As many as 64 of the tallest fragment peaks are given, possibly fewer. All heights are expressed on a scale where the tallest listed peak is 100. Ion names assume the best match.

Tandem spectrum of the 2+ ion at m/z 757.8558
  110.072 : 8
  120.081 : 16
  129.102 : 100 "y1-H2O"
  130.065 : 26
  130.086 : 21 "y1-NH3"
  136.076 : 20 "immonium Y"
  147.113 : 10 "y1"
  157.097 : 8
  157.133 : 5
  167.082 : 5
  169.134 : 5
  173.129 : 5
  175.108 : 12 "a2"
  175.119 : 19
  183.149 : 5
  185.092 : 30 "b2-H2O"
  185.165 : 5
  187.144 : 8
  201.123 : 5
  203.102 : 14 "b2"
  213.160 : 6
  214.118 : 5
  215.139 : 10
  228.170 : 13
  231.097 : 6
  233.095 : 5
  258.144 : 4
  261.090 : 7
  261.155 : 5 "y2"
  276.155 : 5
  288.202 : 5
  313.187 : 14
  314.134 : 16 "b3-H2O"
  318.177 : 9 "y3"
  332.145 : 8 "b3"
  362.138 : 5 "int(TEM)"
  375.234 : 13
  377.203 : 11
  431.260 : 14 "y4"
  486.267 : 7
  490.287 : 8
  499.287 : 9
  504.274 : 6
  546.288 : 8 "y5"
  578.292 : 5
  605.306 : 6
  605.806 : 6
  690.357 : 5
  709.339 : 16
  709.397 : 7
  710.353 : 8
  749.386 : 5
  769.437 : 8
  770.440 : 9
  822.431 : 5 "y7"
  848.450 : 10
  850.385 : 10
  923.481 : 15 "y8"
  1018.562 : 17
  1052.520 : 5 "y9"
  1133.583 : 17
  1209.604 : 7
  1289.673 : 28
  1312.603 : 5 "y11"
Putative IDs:
1) TTEMETIYDLGNK - 99%
Molecular formula: C64H103N15O25S; Theoretical neutral mass: 1513.6970 Da; Precursor error: +0.0 ppm; Backbone bonds with an ion: 10 of 12; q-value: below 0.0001

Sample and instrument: The material is from Dicentrarchus labrax. The sample: material: liver; time: 85 days of feeding. The protease here was trypsin. Acquisition instrument: Q Exactive.